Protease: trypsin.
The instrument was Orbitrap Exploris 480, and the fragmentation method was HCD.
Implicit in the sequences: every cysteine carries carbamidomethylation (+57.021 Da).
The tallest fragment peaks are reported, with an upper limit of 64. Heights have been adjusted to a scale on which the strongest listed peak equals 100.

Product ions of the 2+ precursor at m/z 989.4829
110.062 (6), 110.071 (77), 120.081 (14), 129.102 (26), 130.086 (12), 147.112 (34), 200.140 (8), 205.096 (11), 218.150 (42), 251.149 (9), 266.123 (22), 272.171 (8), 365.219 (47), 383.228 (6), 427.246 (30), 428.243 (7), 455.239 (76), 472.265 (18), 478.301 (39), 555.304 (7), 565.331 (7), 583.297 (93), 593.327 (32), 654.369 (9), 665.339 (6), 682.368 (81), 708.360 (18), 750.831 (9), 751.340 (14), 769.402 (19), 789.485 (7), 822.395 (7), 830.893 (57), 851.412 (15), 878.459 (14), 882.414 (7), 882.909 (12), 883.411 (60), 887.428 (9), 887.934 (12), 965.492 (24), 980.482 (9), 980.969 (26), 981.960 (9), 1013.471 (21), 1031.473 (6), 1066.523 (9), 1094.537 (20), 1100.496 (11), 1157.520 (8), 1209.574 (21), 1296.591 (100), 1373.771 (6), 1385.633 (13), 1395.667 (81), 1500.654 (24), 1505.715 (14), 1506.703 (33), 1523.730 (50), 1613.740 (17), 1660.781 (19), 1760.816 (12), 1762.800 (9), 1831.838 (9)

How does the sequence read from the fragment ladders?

Precursor record: m/z 989.4829 | charge 2+ | neutral mass 1976.951 Da.

y series from the C-terminal end, starting value H2O + H+ (19.018):
y1 147.112: +128.094 = K
y2 218.150: +71.038 = A
y3 365.219: +147.069 = F
y4 478.301: +113.082 = L/I
y5 593.327: +115.026 = D
y6 708.360: +115.033 = D
y8 878.459: +170.099 = a mass that would fit A + V, or G + L/I
y9 965.492: +87.033 = S
y10 1094.537: +129.045 = E
y11 1209.574: +115.037 = D
y12 1296.591: +87.017 = S
y13 1395.667: +99.076 = V
y14 1523.730: +128.063 = Q
y15 1660.781: +137.051 = H
Subtract the last y ion from the whole peptide (MH+): 317.18 = a gap, left open

Reading from the N-terminal end, the b series starts at a proton (1.007):
b2 205.096: +204.089 = a mass that would fit F + G
b4 455.239: +250.143 = a mass that would fit H + L/I
b5 583.297: +128.058 = Q
b6 682.368: +99.071 = V
b7 769.402: +87.034 = S
b9 1013.471: +244.069 = a mass that would fit D + E, or M(+15.99) + P
b10 1100.496: +87.025 = S
b11 1157.520: +57.024 = G
b13 1385.633: +228.113 = a mass that would fit D + L/I, or E + V, or M + P
b14 1500.654: +115.021 = D
b15 1613.740: +113.086 = L/I
b16 1760.816: +147.076 = F
b17 1831.838: +71.022 = A
Remaining mass between the last b ion and MH+ - H2O: 128.11 = K

The complement of y 1660.781 lies 113.09 from b 205.096: L/I
The complement of y 708.360 lies 113.09 from b 1157.520: L/I

Partial sequence: <204.089>LHQVSDESGLDDLFAK. Leu and Ile weigh the same, so both are written L.

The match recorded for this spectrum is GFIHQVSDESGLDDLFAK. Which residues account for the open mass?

Gap 204.089 -> GF (204.090)
Peptide mass: 1976.948 Da (calculated).

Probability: 0.99
Fragment ions: 110.071 (imm. H); 120.081 (imm. F); 129.102 (y(1)-H2O); 130.086 (y(1)-NH3); 147.112 (y(1)); 200.140 (y(2)-H2O); 205.096 (b(2)); 218.150 (y(2)); 251.149 (int(IH)); 266.123 (int(HQ)); 365.219 (y(3)); 427.246 (a(4)); 455.239 (b(4)); 478.301 (y(4)); 555.304 (a(5)); 583.297 (b(5)); 593.327 (y(5)); 654.369 (a(6)); 665.339 (b(6)-NH3); 682.368 (b(6)); 708.360 (y(6)); 750.831 (b(14)++); 769.402 (b(7)); 830.893 (y(15)++); 878.459 (y(8)); 887.428 (y(16)++); 887.934 (y(16)++ iso1); 965.492 (y(9)); 980.482 (precursor-H2O++); 980.969 (precursor-NH3++); 1013.471 (b(9)); 1094.537 (y(10)); 1100.496 (b(10)); 1157.520 (b(11)); 1209.574 (y(11)); 1296.591 (y(12)); 1385.633 (b(13)); 1395.667 (y(13)); 1500.654 (b(14)); 1505.715 (y(14)-H2O); 1506.703 (y(14)-NH3); 1523.730 (y(14)); 1613.740 (b(15)); 1660.781 (y(15)); 1760.816 (b(16)); 1831.838 (b(17))